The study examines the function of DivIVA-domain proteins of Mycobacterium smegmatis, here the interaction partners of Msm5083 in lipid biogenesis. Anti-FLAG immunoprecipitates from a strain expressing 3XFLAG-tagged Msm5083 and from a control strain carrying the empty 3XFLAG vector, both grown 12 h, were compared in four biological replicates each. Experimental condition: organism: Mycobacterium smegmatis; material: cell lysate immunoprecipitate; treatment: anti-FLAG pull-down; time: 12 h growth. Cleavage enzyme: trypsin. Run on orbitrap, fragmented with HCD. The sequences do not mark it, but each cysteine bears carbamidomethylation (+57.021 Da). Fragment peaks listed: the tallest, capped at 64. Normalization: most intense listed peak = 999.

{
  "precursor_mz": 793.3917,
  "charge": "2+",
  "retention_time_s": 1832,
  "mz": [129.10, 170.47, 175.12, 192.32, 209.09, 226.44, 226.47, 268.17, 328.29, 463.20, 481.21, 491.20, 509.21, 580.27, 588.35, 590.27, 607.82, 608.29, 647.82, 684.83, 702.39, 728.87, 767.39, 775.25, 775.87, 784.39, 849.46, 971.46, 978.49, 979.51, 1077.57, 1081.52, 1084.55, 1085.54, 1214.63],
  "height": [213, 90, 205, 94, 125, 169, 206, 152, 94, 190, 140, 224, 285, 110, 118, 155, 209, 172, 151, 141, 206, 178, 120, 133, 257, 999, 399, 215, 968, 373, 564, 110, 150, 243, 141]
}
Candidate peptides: {"EAGNHVEFNVNSLR": "99%"}
PTMs: none
Elemental formula: C67H104N22O23
Calculated monoisotopic mass: 1584.7645 Da
Precursor mass error: +2.8 ppm
Backbone bonds with an ion: 8 of 13
Precursor neutral mass: 1584.769 Da
Peak identities: 784.39 prec-H2O++; 978.49 y8; 1077.57 y9; 849.46 y7; 509.21 b5; 491.20 b5-H2O; 607.82 y10++; 702.39 y6; 175.12 y1; 728.87 y13++; 608.29 b6; 590.27 b6-H2O; 1214.63 y10; 684.83 y12-NH3++; 481.21 a5; 588.35 y5